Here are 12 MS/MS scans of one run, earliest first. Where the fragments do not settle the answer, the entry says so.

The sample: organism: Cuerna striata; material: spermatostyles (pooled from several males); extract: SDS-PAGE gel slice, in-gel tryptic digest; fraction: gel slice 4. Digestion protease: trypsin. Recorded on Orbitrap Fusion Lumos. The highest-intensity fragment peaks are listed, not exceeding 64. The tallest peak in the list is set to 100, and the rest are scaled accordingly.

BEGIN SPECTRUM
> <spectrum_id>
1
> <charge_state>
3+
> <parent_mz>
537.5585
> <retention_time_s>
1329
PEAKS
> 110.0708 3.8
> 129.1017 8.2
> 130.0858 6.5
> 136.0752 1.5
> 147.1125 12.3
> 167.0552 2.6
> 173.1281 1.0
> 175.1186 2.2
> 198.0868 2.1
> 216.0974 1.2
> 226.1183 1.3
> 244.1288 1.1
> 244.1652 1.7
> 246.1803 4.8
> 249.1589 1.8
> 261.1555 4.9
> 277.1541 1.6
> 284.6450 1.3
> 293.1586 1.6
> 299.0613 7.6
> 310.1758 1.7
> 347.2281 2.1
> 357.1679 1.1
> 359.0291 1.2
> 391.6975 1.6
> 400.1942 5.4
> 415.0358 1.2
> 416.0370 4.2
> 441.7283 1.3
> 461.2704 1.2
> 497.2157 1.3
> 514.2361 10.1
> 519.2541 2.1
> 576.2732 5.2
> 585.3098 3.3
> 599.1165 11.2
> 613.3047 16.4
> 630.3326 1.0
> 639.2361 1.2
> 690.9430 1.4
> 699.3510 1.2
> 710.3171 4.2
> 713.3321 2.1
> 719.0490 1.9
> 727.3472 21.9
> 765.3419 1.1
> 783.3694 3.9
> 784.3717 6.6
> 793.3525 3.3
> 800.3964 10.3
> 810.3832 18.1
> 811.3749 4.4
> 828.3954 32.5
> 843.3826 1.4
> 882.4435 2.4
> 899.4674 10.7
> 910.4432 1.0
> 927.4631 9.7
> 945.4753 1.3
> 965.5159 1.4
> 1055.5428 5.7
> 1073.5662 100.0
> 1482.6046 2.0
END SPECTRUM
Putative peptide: AGHDEEVC[Carbamidomethyl]HGTNER [good, 90%]
Precursor error: -0.2 ppm | Order taken from the database: A1-G2, H3-E6, V7-C8, T11-E13
Peak annotations:
| m/z | ion |
|---|---|
| 110.0708 | immonium H |
| 175.1186 | y1 |
| 357.1679 | y6++ |
| 400.1942 | y3-H2O |
| 519.2541 | y4 |
| 576.2732 | y5 |
| 639.2361 | b6 |
| 713.3321 | y6 |
| 1482.6046 | y12 |
Likely also present: RQDNVNTVK/2 at m/z 537.29, with y1 147.1125, y2 246.1803, y3 347.2281, y4 461.2704, b4 514.2361, b5 613.3047, b6 727.3472, b7 828.3954, b8 927.4631

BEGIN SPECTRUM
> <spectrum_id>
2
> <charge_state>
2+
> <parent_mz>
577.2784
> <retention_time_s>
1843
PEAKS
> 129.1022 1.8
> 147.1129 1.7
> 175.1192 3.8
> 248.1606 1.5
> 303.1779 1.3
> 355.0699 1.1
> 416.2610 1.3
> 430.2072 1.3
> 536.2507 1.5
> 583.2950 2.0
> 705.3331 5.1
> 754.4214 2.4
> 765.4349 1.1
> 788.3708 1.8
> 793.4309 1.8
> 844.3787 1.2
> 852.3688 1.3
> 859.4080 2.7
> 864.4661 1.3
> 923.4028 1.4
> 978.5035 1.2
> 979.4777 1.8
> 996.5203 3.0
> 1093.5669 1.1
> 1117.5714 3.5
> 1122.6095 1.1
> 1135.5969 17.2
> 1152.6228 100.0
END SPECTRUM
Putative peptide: unidentified
Part of the spectrum fits: RGNAPSPLANR/2 at m/z 576.82, with y1 175.1192, b6 583.2950, y7 754.4214, b8 793.4309, b9 864.4661, y10 996.5203

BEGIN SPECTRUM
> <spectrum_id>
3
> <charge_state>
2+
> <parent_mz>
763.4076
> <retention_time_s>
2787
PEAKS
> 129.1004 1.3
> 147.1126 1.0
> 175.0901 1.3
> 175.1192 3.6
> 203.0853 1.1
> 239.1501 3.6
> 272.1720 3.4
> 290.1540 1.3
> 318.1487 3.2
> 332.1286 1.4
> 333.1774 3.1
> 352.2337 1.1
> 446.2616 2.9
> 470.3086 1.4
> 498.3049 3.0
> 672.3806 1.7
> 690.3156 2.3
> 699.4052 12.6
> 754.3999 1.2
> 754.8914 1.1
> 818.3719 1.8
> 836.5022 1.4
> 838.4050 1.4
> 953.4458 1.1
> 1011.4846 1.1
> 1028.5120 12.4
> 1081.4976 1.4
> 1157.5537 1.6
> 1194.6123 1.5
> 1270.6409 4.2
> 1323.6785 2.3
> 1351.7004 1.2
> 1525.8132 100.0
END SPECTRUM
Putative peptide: VRLEPLQSGGGQER [good, 90%]
Precursor error: -0.1 ppm | Order taken from the database: V1-R2, P5-L6, S8-E13
Peak annotations:
| m/z | ion |
|---|---|
| 175.1192 | y1 |
| 239.1501 | b2-NH3 |
| 352.2337 | b3-NH3 |
| 470.3086 | a4 |
| 498.3049 | b4 |
| 690.3156 | y7 |
| 754.3999 | p-H2O++ |
| 754.8914 | p-NH3++ |
| 818.3719 | y8 |
| 836.5022 | b7 |
| 1011.4846 | y10-NH3 |
| 1028.5120 | y10 |
| 1157.5537 | y11 |
| 1270.6409 | y12 |
| 1351.7004 | b13 |
| 1525.8132 | p |

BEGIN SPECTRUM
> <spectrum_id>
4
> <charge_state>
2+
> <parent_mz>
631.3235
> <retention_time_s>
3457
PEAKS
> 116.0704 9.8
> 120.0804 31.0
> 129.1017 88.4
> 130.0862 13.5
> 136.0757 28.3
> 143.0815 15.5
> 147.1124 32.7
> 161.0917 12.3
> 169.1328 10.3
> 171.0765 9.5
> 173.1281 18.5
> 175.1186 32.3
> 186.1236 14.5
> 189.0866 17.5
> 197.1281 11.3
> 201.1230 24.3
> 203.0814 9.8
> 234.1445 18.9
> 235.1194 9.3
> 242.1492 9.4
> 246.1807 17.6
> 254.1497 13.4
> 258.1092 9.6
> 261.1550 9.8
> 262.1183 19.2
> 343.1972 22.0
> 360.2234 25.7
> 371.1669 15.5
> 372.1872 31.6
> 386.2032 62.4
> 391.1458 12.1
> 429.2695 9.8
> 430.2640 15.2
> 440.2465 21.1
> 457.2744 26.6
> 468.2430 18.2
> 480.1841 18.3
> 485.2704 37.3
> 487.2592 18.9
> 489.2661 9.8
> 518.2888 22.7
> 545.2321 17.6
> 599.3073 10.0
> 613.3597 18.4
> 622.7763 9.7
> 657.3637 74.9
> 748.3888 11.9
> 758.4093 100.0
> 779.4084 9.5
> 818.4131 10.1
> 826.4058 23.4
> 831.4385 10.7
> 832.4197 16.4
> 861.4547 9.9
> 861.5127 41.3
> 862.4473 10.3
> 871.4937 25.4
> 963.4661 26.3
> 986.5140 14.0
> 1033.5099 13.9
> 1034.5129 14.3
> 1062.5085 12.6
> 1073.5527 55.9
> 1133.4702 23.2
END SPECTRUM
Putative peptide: STSDLTGLTGGPR [firm, 99%]
Precursor error: +1.2 ppm | Order taken from the database: S1-T2, G7-L8, T9-P12
Peak annotations:
| m/z | ion |
|---|---|
| 161.0917 | a2 |
| 171.0765 | b2-H2O |
| 175.1186 | y1 |
| 189.0866 | b2 |
| 258.1092 | b3-H2O |
| 391.1458 | b4 |
| 487.2592 | y5 |
| 657.3637 | y7 |
| 758.4093 | y8 |
| 871.4937 | y9 |
| 986.5140 | y10 |
| 1073.5527 | y11 |

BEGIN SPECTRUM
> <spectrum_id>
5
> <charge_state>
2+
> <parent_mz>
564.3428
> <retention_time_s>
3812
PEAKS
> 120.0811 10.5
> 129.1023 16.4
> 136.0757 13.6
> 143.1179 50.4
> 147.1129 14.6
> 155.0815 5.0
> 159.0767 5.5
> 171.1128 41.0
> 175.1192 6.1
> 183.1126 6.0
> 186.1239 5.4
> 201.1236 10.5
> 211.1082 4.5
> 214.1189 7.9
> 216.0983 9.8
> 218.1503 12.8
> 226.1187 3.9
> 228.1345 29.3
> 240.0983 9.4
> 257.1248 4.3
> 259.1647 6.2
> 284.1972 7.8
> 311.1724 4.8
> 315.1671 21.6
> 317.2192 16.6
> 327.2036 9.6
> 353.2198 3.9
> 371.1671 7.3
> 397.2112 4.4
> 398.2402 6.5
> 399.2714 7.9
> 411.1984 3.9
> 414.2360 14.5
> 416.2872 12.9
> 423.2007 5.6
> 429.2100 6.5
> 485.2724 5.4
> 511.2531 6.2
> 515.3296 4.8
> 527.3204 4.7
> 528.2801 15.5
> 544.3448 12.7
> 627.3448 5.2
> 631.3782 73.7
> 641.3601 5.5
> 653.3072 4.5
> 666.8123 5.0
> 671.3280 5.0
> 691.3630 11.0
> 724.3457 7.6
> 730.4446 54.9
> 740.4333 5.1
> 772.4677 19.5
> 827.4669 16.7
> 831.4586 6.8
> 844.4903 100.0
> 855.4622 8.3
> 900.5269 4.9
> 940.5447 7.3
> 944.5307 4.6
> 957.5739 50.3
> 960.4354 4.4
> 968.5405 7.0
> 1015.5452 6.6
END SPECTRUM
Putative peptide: AVINVSQVVAK [firm, 99%]
Precursor error: +0.0 ppm | Order taken from the database: A1-V2
Peak annotations:
| m/z | ion |
|---|---|
| 129.1023 | y1-H2O |
| 143.1179 | a2 |
| 147.1129 | y1 |
| 171.1128 | b2 |
| 186.1239 | internal NV-CO |
| 201.1236 | y2-NH3 |
| 214.1189 | internal NV |
| 216.0983 | internal SQ |
| 218.1503 | y2 |
| 228.1345 | internal IN |
| 284.1972 | b3 |
| 315.1671 | internal VSQ |
| 317.2192 | y3 |
| 327.2036 | internal VIN |
| 398.2402 | b4 |
| 414.2360 | y8-NH3++ |
| 416.2872 | y4 |
| 429.2100 | internal NVSQ |
| 527.3204 | y5-NH3 |
| 544.3448 | y5 |
| 631.3782 | y6 |
| 730.4446 | y7 |
| 827.4669 | y8-NH3 |
| 844.4903 | y8 |
| 940.5447 | y9-NH3 |
| 957.5739 | y9 |

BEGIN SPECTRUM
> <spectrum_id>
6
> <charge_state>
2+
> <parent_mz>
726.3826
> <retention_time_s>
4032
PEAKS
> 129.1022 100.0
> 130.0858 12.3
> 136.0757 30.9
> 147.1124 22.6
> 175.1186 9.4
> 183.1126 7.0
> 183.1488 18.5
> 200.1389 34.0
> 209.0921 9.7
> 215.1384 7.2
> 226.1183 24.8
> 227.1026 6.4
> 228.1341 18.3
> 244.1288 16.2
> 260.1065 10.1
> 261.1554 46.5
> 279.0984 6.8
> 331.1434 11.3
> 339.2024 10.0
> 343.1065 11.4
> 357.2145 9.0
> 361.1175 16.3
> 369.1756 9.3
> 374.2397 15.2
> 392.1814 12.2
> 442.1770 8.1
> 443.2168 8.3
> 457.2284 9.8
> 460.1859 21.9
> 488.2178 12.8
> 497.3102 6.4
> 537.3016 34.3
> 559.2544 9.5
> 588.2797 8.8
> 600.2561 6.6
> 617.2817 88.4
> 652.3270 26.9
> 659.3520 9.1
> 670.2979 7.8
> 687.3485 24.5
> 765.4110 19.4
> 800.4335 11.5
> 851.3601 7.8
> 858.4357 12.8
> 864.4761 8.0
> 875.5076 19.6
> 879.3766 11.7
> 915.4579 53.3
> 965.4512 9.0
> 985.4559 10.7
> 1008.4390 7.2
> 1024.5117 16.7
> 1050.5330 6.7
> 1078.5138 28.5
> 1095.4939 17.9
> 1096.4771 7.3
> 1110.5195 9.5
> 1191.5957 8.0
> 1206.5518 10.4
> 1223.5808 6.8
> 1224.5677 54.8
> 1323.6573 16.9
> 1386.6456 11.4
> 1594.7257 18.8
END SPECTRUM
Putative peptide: KVEAC[Carbamidomethyl]VIDYLNK [firm, 99%]
Precursor error: +1.1 ppm | Order taken from the database: V2-E3
Peak annotations:
| m/z | ion |
|---|---|
| 129.1022 | y1-H2O |
| 130.0858 | y1-NH3 |
| 136.0757 | immonium Y |
| 147.1124 | y1 |
| 244.1288 | y2-NH3 |
| 261.1554 | y2 |
| 331.1434 | internal AC[Carbamidomethyl]V |
| 339.2024 | b3-H2O |
| 343.1065 | internal EAC[Carbamidomethyl]-H2O |
| 357.2145 | b3 |
| 361.1175 | internal EAC[Carbamidomethyl] |
| 374.2397 | y3 |
| 392.1814 | internal IDY |
| 460.1859 | internal VEAC[Carbamidomethyl] |
| 488.2178 | internal C[Carbamidomethyl]VID |
| 537.3016 | y4 |
| 588.2797 | b5 |
| 652.3270 | y5 |
| 659.3520 | a6 |
| 687.3485 | b6 |
| 765.4110 | y6 |
| 800.4335 | b7 |
| 864.4761 | y7 |
| 915.4579 | b8 |
| 1024.5117 | y8 |
| 1050.5330 | a9 |
| 1078.5138 | b9 |
| 1191.5957 | b10 |
| 1323.6573 | y11 |

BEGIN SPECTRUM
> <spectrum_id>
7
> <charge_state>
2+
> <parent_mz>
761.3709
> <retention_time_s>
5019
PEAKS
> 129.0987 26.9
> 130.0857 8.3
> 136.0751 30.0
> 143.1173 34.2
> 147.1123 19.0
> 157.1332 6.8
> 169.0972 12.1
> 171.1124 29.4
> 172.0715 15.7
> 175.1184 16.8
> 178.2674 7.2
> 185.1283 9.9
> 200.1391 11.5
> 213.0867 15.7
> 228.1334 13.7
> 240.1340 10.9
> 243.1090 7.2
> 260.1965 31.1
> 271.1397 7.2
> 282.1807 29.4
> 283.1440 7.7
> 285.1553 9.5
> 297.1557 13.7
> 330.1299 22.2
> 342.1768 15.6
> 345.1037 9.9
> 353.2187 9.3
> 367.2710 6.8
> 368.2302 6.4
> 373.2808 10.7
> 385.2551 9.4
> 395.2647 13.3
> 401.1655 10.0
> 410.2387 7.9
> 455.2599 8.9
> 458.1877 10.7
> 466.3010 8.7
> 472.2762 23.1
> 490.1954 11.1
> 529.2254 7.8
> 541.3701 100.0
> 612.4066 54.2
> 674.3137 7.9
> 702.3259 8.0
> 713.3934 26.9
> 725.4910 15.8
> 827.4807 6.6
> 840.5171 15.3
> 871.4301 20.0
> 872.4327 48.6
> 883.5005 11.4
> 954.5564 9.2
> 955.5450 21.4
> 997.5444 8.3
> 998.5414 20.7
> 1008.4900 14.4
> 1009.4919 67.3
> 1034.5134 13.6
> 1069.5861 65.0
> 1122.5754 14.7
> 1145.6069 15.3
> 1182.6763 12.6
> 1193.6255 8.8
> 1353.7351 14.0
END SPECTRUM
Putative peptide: DDVALHGISEYFR [good, 90%]
Precursor error: +0.8 ppm | Order taken from the database: D1-V3, G7-F12
Peak annotations:
| m/z | ion |
|---|---|
| 136.0751 | immonium Y |
| 175.1184 | y1 |
| 330.1299 | b3 |
| 401.1655 | b4 |
| 674.3137 | b12++ |
| 871.4301 | y7 |
| 1008.4900 | y8 |
Likely also present: LTYFNGIGAAEPLR/2 at m/z 761.41, with y3 385.2551, y7 713.3934, y9 883.5005, y10 997.5444

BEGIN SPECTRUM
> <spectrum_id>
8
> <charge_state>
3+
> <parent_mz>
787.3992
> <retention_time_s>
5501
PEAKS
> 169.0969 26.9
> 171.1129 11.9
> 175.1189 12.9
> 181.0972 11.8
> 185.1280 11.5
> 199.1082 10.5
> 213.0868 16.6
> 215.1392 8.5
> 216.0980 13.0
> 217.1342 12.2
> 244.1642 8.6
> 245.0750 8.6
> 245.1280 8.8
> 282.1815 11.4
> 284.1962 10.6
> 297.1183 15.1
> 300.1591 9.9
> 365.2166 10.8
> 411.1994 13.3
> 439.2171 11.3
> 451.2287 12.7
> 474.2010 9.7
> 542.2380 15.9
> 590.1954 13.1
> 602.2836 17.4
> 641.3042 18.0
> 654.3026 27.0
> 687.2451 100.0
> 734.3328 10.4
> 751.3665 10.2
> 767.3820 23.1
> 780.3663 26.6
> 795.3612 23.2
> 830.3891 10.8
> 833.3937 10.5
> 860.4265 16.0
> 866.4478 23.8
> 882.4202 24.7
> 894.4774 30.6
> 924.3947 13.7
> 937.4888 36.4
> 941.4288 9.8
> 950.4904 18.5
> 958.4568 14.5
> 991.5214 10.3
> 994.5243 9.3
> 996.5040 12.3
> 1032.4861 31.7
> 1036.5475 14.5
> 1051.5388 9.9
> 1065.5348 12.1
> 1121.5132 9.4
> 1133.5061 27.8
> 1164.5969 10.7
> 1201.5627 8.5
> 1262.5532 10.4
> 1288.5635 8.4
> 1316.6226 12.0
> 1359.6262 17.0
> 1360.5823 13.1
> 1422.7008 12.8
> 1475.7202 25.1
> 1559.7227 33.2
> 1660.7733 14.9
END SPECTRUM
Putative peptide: GIFPAITTPFNDKQEVYYEK [good, 90%]
Precursor error: +0.9 ppm | Order taken from the database: G1-I2, F3-T7, P9-N11, D12-K13, E15-V16, Y18-K20
Peak annotations:
| m/z | ion |
|---|---|
| 171.1129 | b2 |
| 439.2171 | y3 |
| 602.2836 | y4 |
| 780.3663 | y12++ |
| 830.3891 | y6 |
| 941.4288 | y7-NH3 |
| 958.4568 | y7 |
| 1201.5627 | y9 |
| 1559.7227 | y12 |
| 1660.7733 | y13 |

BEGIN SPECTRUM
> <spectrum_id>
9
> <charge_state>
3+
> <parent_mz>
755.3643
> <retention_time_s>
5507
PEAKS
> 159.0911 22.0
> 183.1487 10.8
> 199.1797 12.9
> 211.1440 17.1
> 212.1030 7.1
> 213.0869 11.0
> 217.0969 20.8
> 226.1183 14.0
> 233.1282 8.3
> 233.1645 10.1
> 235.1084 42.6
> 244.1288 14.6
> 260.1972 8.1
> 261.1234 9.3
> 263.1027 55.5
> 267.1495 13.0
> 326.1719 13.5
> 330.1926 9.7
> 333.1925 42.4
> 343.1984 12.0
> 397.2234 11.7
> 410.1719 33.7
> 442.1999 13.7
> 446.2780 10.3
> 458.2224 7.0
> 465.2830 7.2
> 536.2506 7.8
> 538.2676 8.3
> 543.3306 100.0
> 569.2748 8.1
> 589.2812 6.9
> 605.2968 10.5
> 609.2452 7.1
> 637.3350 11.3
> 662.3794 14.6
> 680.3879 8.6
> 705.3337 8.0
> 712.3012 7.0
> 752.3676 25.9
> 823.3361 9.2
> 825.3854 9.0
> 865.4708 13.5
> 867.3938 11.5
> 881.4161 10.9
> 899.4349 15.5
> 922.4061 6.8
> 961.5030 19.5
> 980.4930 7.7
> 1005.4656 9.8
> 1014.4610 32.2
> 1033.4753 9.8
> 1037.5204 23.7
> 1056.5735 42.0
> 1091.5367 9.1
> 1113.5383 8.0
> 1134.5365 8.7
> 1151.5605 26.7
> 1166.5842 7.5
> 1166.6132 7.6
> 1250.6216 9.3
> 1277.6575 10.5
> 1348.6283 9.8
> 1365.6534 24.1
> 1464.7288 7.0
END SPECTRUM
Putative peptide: FDFFDKVDVNGDNAHPLWK [firm, 99%]
Precursor error: +0.6 ppm | Order taken from the database: F1-D2, F4-K6, N13-A14, W18-K19
Peak annotations:
| m/z | ion |
|---|---|
| 159.0911 | immonium W |
| 183.1487 | internal PL-CO |
| 211.1440 | internal PL |
| 235.1084 | a2 |
| 244.1288 | internal DK |
| 263.1027 | b2 |
| 333.1925 | y2 |
| 343.1984 | internal DKV |
| 397.2234 | internal PLW |
| 410.1719 | b3 |
| 446.2780 | y3 |
| 458.2224 | internal DKVD |
| 538.2676 | internal FFDK |
| 543.3306 | y4 |
| 680.3879 | y5 |
| 865.4708 | y7 |
| 881.4161 | b7-H2O |
| 899.4349 | b7 |
| 980.4930 | y8 |
| 1014.4610 | b8 |
| 1037.5204 | y9 |
| 1113.5383 | b9 |
| 1134.5365 | y10-NH3 |
| 1151.5605 | y10 |
| 1250.6216 | y11 |
| 1348.6283 | y12-NH3 |
| 1365.6534 | y12 |
| 1464.7288 | y13 |

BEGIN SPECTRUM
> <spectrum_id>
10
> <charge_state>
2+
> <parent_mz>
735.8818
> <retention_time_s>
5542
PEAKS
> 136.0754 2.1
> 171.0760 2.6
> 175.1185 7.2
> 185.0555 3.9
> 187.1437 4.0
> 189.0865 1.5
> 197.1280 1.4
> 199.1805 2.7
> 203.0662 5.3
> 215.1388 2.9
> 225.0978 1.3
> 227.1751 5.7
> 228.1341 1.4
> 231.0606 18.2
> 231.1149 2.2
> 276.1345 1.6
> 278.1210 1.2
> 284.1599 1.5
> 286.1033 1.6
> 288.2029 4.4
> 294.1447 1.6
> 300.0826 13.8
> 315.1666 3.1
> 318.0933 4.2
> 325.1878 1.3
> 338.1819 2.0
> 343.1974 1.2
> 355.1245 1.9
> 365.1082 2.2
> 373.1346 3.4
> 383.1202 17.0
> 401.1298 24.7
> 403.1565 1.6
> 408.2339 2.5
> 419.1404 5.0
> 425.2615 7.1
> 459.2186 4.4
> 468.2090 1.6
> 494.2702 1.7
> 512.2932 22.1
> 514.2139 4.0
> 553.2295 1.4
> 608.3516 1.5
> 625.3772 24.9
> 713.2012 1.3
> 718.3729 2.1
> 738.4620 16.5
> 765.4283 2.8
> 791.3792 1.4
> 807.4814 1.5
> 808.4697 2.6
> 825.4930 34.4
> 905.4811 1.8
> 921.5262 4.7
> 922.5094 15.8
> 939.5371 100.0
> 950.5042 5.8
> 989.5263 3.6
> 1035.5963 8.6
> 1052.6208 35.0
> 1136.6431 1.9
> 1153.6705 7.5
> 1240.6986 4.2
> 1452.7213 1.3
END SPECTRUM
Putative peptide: DDSTINSLLSHLR [firm, 99%]
Precursor error: +1.1 ppm | Order taken from the database: none
Peak annotations:
| m/z | ion |
|---|---|
| 171.0760 | internal ST-H2O |
| 175.1185 | y1 |
| 187.1437 | internal TI-CO |
| 189.0865 | internal ST |
| 197.1280 | internal TI-H2O |
| 199.1805 | internal LL-CO |
| 203.0662 | a2 |
| 215.1388 | internal TI |
| 225.0978 | internal SH |
| 227.1751 | internal LL |
| 228.1341 | internal IN |
| 231.0606 | b2 |
| 288.2029 | y2 |
| 300.0826 | b3-H2O |
| 315.1666 | internal INS |
| 318.0933 | b3 |
| 338.1819 | internal LSH |
| 401.1298 | b4-H2O |
| 408.2339 | y3-NH3 |
| 419.1404 | b4 |
| 425.2615 | y3 |
| 512.2932 | y4 |
| 514.2139 | b5-H2O |
| 608.3516 | y5-NH3 |
| 625.3772 | y5 |
| 738.4620 | y6 |
| 807.4814 | y7-H2O |
| 808.4697 | y7-NH3 |
| 825.4930 | y7 |
| 921.5262 | y8-H2O |
| 922.5094 | y8-NH3 |
| 939.5371 | y8 |
| 1035.5963 | y9-NH3 |
| 1052.6208 | y9 |
| 1136.6431 | y10-NH3 |
| 1153.6705 | y10 |
| 1240.6986 | y11 |

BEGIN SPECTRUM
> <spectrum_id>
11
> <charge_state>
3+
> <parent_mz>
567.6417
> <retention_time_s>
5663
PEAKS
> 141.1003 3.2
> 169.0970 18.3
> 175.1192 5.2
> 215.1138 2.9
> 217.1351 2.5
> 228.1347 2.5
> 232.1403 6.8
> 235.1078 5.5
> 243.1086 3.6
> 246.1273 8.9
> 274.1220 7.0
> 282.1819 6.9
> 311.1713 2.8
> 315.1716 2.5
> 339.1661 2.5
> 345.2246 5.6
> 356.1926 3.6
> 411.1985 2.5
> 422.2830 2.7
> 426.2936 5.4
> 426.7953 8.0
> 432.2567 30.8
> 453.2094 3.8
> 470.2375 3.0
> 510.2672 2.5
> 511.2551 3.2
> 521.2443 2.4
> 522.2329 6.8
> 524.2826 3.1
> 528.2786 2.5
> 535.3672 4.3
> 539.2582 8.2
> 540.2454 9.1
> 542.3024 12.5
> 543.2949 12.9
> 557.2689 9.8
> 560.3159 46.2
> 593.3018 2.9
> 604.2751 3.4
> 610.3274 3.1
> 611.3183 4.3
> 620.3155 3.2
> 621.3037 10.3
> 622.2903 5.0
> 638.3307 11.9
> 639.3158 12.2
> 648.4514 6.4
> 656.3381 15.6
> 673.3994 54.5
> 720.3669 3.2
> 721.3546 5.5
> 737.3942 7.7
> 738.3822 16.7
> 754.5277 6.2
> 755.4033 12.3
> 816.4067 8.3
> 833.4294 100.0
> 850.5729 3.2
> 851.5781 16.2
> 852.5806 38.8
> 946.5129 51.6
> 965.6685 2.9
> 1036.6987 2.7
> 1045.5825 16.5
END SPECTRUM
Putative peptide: QNLNSVVIC[Carbamidomethyl]LQSLGR [firm, 99%]
Precursor error: -0.4 ppm | Order taken from the database: Q1-N2
Peak annotations:
| m/z | ion |
|---|---|
| 175.1192 | y1 |
| 215.1138 | a2 |
| 228.1347 | internal NL |
| 232.1403 | y2 |
| 243.1086 | b2 |
| 246.1273 | internal IC[Carbamidomethyl]-CO |
| 274.1220 | internal IC[Carbamidomethyl] |
| 339.1661 | b3-NH3 |
| 345.2246 | y3 |
| 356.1926 | b3 |
| 432.2567 | y4 |
| 453.2094 | b4-NH3 |
| 470.2375 | b4 |
| 539.2582 | b5-H2O |
| 540.2454 | b5-NH3 |
| 542.3024 | y5-H2O |
| 557.2689 | b5 |
| 560.3159 | y5 |
| 638.3307 | b6-H2O |
| 639.3158 | b6-NH3 |
| 656.3381 | b6 |
| 673.3994 | y6 |
| 737.3942 | b7-H2O |
| 738.3822 | b7-NH3 |
| 755.4033 | b7 |
| 816.4067 | y7-NH3 |
| 833.4294 | y7 |
| 946.5129 | y8 |
| 1045.5825 | y9 |

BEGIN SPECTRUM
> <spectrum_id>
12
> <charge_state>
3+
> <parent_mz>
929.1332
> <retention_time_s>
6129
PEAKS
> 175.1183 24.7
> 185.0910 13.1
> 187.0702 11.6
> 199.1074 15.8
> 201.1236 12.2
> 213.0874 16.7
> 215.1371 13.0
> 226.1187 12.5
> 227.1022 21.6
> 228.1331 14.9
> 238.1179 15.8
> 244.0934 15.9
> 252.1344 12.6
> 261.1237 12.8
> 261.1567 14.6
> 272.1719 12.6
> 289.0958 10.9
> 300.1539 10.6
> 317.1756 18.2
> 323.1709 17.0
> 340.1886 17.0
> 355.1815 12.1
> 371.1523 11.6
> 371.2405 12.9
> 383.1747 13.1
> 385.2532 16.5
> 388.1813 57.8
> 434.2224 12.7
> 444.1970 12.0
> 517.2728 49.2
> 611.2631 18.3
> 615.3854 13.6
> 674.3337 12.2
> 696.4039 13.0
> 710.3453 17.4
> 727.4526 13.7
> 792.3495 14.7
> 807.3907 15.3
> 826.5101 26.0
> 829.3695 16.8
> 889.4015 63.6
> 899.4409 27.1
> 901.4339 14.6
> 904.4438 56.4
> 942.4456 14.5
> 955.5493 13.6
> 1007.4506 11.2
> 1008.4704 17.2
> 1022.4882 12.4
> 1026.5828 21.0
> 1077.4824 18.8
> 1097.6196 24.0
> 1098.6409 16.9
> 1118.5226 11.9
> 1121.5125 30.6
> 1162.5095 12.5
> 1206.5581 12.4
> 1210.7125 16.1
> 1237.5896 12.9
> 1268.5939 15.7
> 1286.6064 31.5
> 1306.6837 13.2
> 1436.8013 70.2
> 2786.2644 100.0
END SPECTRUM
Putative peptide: AQHDFFTIC[Carbamidomethyl]QTPELAAEVTLQPIR [good, 90%]
Precursor error: -4.6 ppm | Order taken from the database: A1-T11, P12-E13, T19-Q21, P22-I23
Peak annotations:
| m/z | ion |
|---|---|
| 175.1183 | y1 |
| 385.2532 | y3 |
| 727.4526 | y6 |
| 826.5101 | y7 |
| 829.3695 | b7-H2O |
| 942.4456 | b8-H2O |
| 955.5493 | y8 |
| 1026.5828 | y9 |
| 1097.6196 | y10 |
| 1210.7125 | y11 |
| 1436.8013 | y13 |